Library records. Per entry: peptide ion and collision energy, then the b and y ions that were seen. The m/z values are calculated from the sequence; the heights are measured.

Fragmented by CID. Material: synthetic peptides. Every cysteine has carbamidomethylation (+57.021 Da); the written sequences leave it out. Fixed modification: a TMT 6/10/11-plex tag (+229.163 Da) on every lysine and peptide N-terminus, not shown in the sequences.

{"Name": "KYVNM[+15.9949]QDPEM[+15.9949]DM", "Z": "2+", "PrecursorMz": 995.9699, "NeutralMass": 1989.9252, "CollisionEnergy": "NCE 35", "mass_to_charge": [412.121, 587.428, 619.852, 638.216, 677.365, 750.491, 753.243, 790.413, 849.560, 863.931, 881.302, 921.444, 963.603, 1110.638, 1142.380, 1238.697, 1353.724], "intensity": [10, 40, 20, 190, 300, 20, 20, 70, 50, 40, 30, 220, 999, 10, 10, 20, 310], "assignment": ["y3", "b1", "b6^2", "y5", "b7^2", "b2", "y6", "b9^2", "b3", "b10^2", "y7", "b11^2", "b4", "b5", "y9", "b6", "b7"]}

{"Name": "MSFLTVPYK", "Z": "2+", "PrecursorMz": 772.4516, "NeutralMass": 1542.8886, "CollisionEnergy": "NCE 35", "mass_to_charge": [361.211, 376.276, 448.243, 539.339, 548.834, 595.311, 636.392, 708.395, 735.460, 809.443, 836.508, 908.511, 949.592, 1096.660, 1168.627, 1183.692], "intensity": [50, 130, 70, 30, 20, 160, 999, 230, 170, 320, 200, 330, 100, 50, 30, 90], "assignment": ["b1", "y1", "b2", "y2", "y7^2", "b3", "y3", "b4", "y4", "b5", "y5", "b6", "y6", "y7", "b8", "y8"]}

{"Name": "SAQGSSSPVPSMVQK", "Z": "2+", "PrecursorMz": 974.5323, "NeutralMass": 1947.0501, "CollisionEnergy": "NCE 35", "mass_to_charge": [317.202, 376.276, 388.239, 504.334, 516.298, 573.319, 603.403, 660.351, 734.443, 747.383, 816.435, 821.475, 834.415, 918.528, 931.468, 1017.596, 1030.537, 1114.649, 1201.681, 1214.621, 1288.713, 1345.662, 1375.745, 1432.767, 1444.730, 1560.825, 1572.789, 1631.862], "intensity": [30, 120, 60, 150, 110, 70, 110, 120, 70, 170, 130, 40, 330, 999, 50, 30, 609, 440, 160, 40, 110, 70, 60, 120, 100, 40, 100, 40], "assignment": ["b1", "y1", "b2", "y2", "b3", "b4", "y3", "b5", "y4", "b6", "y14^2", "y5", "b7", "y6", "b8", "y7", "b9", "y8", "y9", "b11", "y10", "b12", "y11", "y12", "b13", "y13", "b14", "y14"]}